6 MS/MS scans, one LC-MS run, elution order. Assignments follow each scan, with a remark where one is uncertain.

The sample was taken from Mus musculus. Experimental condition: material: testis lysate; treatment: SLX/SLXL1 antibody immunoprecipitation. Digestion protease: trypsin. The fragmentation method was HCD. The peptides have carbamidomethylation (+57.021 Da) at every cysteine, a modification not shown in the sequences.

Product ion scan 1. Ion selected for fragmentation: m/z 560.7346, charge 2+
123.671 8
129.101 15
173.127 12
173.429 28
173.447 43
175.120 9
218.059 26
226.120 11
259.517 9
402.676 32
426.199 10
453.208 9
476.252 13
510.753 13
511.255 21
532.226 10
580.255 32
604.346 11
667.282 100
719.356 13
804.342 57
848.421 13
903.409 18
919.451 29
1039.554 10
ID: GCVHSTSCGR - very high, 99%
Interpreted peaks:
175.120,y1
218.059,b2
402.676,y7++
532.226,y9++
580.255,y5
667.282,y6
804.342,y7
903.409,y8

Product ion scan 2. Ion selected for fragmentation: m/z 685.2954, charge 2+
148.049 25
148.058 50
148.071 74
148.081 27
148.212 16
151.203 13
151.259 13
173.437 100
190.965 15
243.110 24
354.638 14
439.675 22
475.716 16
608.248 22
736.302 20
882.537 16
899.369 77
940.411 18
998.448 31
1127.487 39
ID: NQEVYQSEGCR - very high, 99%
Interpreted peaks:
243.110,b2
608.248,y5
736.302,y6
899.369,y7
998.448,y8
1127.487,y9

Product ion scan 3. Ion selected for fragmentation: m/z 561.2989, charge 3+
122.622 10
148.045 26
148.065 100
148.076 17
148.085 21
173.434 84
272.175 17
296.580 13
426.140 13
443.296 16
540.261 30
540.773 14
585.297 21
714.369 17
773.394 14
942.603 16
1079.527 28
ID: AAIPLHPPYHPSEPR - low, 60%
Interpreted peaks:
272.175,y2
540.261,y9++
585.297,y5
1079.527,y9

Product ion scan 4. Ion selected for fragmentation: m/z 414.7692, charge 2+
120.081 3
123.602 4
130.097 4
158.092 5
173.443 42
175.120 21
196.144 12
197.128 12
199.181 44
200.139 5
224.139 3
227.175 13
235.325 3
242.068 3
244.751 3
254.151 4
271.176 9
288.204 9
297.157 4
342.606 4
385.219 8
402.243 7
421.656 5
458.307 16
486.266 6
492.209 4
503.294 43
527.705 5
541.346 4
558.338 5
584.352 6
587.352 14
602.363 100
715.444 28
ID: LLVTNLR - very high, 99%
Interpreted peaks:
158.092,y1-NH3
175.120,y1
199.181,a2
227.175,b2
271.176,y2-NH3
288.204,y2
385.219,y3-NH3
402.243,y3
486.266,y4-NH3
503.294,y4
584.352,y5-H2O
602.363,y5
715.444,y6

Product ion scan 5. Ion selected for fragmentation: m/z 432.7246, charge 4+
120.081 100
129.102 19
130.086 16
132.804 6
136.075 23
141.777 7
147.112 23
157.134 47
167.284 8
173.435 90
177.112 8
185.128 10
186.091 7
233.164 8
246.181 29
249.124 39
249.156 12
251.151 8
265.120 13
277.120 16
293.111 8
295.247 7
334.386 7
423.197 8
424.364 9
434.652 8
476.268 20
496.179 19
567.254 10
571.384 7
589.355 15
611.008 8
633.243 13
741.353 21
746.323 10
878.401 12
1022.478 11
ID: ALFEYILHHENDVK - high, 90%
Interpreted peaks:
120.081,imm. F
129.102,y1-H2O
130.086,y1-NH3
136.075,imm. Y
147.112,y1
157.134,a2
185.128,b2
246.181,y2
249.124,int FE-CO
251.151,int LH
265.120,int EY-CO
277.120,int FE
293.111,int EY
496.179,int HEND
741.353,y6
878.401,y7

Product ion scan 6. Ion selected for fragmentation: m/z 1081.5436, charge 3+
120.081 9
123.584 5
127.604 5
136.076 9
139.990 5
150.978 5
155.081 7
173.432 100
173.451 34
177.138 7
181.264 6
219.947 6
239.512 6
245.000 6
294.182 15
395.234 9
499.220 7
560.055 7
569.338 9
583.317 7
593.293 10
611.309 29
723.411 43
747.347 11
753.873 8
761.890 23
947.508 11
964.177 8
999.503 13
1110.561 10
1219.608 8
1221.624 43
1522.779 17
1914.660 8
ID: SETPPVPPPPPYLANYPGFPENGTPGPPISR - low, 60%
Interpreted peaks:
120.081,imm. F
136.076,imm. Y
155.081,int PG
294.182,int PPV
569.338,y5
593.293,b6-H2O
611.309,b6
723.411,y7
761.890,y15++
999.503,b10
1219.608,y23++
1221.624,y12
1522.779,y15